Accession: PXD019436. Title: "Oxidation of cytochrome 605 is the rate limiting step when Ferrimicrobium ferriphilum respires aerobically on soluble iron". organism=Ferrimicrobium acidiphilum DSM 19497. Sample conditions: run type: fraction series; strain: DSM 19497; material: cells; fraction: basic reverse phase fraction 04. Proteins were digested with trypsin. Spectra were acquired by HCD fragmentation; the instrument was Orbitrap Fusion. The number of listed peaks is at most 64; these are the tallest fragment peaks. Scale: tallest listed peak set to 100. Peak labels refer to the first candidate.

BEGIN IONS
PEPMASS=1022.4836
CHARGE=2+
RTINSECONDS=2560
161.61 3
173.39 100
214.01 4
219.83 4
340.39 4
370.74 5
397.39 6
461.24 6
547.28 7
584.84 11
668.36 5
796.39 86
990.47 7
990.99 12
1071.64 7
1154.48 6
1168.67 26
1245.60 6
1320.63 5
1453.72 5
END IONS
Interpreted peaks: 461.24: y4, 1245.60: y10, 1453.72: y12
Putative peptide: M[Oxidation]SGWLAHWQELLDQDAK, 60%
Measured neutral mass: 2042.953 Da